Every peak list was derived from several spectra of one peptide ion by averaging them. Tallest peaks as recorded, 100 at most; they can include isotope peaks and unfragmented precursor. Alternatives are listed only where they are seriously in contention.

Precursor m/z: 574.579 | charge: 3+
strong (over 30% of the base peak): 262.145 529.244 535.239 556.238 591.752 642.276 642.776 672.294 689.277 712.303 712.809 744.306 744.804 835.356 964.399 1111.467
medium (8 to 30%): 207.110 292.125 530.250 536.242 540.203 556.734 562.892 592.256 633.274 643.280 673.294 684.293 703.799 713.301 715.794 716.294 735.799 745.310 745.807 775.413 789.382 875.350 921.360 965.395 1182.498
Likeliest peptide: AYGM(ox)TAFEYHGTDSR (confident)
Share of listed intensity explained: 81%; Cleavages seen: 10 of 14; Protein match: Caffeic acid 3-O-methyltransferase (COMT, Q06509); Protein positions: 158-172; Order taken from the database: A1-Y2, G11-D13, S14-R15
Annotated peaks: {"744.306": "y13²⁺", "535.239": "y5", "712.303": "y13-CH4SO²⁺", "672.294": "y6", "835.356": "y7", "642.276": "y11²⁺", "744.804": "y13²⁺ iso1", "591.752": "y10²⁺", "964.399": "y8", "712.809": "y13-CH4SO²⁺ iso1", "642.776": "y11²⁺ iso1", "1111.467": "y9", "556.238": "y9²⁺", "262.145": "y2", "745.310": "y13²⁺ iso2", "556.734": "y9²⁺ iso1", "592.256": "y10²⁺ iso1", "745.807": "y13²⁺ iso3", "713.301": "y13-CH4SO²⁺ iso2", "292.125": "b3", "207.110": "a2", "715.794": "y12²⁺", "633.274": "y11-H2O²⁺", "536.242": "y5 iso1", "673.294": "y6 iso1", "1182.498": "y10", "643.280": "y11²⁺ iso2", "716.294": "y12²⁺ iso1", "965.395": "y8 iso1", "540.203": "b5"}

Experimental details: The sample was sourced from Zea mays. Peptide fragmentation: CID.